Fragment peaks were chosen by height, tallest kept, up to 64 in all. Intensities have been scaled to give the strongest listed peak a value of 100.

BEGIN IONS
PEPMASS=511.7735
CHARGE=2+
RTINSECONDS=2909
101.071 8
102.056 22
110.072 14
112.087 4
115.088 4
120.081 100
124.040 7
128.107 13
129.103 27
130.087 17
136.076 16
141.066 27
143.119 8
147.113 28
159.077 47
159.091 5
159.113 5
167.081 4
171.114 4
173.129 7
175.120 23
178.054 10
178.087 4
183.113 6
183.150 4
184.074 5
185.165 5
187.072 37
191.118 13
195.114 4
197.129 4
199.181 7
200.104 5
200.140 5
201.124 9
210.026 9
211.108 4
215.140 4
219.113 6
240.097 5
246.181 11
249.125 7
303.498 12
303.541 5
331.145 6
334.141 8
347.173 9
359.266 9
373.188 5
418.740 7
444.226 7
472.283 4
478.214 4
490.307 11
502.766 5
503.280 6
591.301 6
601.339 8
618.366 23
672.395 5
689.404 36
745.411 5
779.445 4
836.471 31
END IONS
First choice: GEFAQMLVK 99%
PTMs: none; Elemental formula: C46H75N11O13S; Explained intensity: 63%; Cleavages seen: 7 of 8; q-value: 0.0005; Source protein: S-layer homology domain-containing protein (KB449_35480, A0ABT6TTT8); Protein positions: 1096-1104; Neutral mass: 1021.532 Da
Peak identities: immonium F at 120.081, a2 at 159.077, b2 at 187.072, y6 at 689.404, y7 at 836.471, y1 at 147.113, y1-H2O at 129.103, y5 at 618.366, immonium E at 102.056, y1-NH3 at 130.087, int(FA-CO) at 191.118, y2 at 246.181, y4 at 490.307, y3 at 359.266, int(FAQ) at 347.173, b3 at 334.141, immonium Q at 101.071, y5-NH3 at 601.339, y7++ at 418.740, int(AQML) at 444.226, int(AQM) at 331.145, int(FA) at 219.113, p-H2O++ at 502.766, int(AQ) at 200.104, int(FAQM) at 478.214

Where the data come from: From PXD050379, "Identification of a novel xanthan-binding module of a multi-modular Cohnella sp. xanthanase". Sample species: Cohnella sp. Cleaved with trypsin. Instrument: Q Exactive HF, HCD.